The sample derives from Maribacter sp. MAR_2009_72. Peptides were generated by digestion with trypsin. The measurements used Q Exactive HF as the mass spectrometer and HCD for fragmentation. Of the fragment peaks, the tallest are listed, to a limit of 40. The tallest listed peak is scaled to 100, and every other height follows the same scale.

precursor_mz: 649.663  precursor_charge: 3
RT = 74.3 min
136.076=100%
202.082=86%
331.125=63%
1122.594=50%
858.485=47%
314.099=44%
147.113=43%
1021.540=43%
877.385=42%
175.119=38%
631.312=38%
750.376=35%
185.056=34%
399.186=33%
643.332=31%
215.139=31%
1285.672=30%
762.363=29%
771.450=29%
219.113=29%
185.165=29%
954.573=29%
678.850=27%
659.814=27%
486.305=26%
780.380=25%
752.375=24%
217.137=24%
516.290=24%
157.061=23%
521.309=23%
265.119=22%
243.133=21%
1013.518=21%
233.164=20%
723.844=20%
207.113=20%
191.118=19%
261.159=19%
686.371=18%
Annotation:
- 175.119: y1 +R
- 516.290: y5
- 631.312: y6 +D
- 762.363: y7 +M
- 877.385: y8 +D
- 686.371: b6
- 678.850: y13-H2O(2+)
What it could be:
  KSIEDILTGLDMDNGAVR (prob. 90%)
Explained intensity: 16%
Bond coverage: 6 of 17
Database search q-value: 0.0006
Measured neutral mass: 1945.967 Da